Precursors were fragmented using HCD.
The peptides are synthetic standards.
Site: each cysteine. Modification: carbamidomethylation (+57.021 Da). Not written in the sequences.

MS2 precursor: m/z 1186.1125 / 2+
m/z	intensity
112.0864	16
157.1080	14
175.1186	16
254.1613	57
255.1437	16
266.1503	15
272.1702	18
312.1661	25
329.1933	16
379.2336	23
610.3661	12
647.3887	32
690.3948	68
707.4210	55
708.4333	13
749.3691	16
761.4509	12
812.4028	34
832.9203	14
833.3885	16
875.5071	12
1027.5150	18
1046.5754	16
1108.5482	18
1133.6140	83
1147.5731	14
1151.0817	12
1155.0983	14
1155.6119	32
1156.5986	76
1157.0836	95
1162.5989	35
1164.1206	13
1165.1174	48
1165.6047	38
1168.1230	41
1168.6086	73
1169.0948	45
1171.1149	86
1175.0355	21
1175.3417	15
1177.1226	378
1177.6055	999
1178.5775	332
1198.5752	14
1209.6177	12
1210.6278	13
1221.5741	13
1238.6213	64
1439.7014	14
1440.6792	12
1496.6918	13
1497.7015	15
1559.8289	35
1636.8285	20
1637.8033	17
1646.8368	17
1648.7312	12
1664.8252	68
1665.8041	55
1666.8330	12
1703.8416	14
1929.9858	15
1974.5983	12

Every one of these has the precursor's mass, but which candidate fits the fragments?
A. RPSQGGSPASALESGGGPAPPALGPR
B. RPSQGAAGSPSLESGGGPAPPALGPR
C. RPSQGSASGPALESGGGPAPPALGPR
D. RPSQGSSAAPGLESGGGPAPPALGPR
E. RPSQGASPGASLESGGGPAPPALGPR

It is B, RPSQGAAGSPSLESGGGPAPPALGPR.

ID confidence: confident
What each peak is: {"175.1186": "y1", "272.1702": "y2", "329.1933": "y3", "610.3661": "y6", "707.4210": "y7", "875.5071": "y9", "1046.5754": "y12", "1133.6140": "y13", "1559.8289": "y17", "1646.8368": "y18", "1703.8416": "y19", "254.1613": "b2", "812.4028": "b9", "1238.6213": "b13", "1439.7014": "b16", "1496.6918": "b17", "1664.8252": "b19", "157.1080": "y1-H2O", "255.1437": "y2-NH3", "312.1661": "y3-NH3", "690.3948": "y7-NH3", "1221.5741": "b13-NH3", "1177.1226": "parent-H2O 2+", "1177.6055": "parent-NH3 2+", "266.1503": "internal-PAP", "379.2336": "internal-PPAL", "112.0864": "immonium R-NH3", "1497.7015": "b17 isotope"}